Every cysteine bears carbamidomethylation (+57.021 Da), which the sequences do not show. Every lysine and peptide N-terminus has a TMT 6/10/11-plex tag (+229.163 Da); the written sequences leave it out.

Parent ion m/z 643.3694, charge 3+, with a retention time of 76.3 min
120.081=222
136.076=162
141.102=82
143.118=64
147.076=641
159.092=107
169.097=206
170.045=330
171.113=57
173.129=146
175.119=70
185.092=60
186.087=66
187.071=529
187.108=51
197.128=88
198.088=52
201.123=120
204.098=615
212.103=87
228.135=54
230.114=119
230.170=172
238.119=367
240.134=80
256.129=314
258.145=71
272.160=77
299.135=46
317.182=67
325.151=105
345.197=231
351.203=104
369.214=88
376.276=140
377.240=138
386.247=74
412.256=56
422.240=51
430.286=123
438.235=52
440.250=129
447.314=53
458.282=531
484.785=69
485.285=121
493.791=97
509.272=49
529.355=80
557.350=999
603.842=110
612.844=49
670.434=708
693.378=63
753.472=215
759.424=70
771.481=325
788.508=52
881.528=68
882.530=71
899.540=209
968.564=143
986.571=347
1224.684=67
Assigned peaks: 557.350 = b3+, 670.434 = b4+, 147.076 = y1+, 204.098 = y2+, 458.282 = b2+, 187.071 = y2-NH3+, 238.119 = internal SPA-H2O, 986.571 = b7+, 771.481 = b5+, 256.129 = internal SPA, 345.197 = b1+, 753.472 = b5-H2O+, 899.540 = b6+, 169.097 = internal PA, 230.170 = intact tag, 173.129 = internal SL-CO, 968.564 = b7-H2O+, 440.250 = internal PASLA, 430.286 = a2+, 201.123 = internal SL, 230.114 = internal TQ, 369.214 = internal PASL, 212.103 = internal TQ-H2O, 141.102 = internal PA-CO, 529.355 = a3+, 240.134 = internal AVS-H2O, 272.160 = internal ASL, 882.530 = b6-H2O+ 13C, 258.145 = internal AVS, 881.528 = b6-H2O+, 317.182 = y3+, 186.087 = y2-H2O+, 143.118 = internal AV-CO, 185.092 = internal SP, 171.113 = internal AV, 187.108 = internal VS
Best hit: DIVLTQSPASLAVSLGQ (prob. 0.99)
Elemental formula: C82[13C]4H147N20[15N]O28 | Precursor error: +1.8 ppm | Matched intensity: 76% | Precursor neutral mass: 1927.086 Da | Order taken from the database: P8-S14

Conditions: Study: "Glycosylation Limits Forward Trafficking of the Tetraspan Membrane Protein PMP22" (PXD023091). The sample analysed here came from Homo sapiens. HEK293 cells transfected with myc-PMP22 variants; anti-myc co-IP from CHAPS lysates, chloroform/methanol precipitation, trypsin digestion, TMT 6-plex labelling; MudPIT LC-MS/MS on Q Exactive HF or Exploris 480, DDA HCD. Recorded for this sample: strain: HEK293; material: cell lysate; treatment: anti-myc co-immunoprecipitation (PMP22 bait); extract: anti-myc immunoprecipitate; method: TMT 6-plex, MudPIT LC-MS/MS. Enzyme used for proteolysis: trypsin. MS/MS fragmentation: HCD.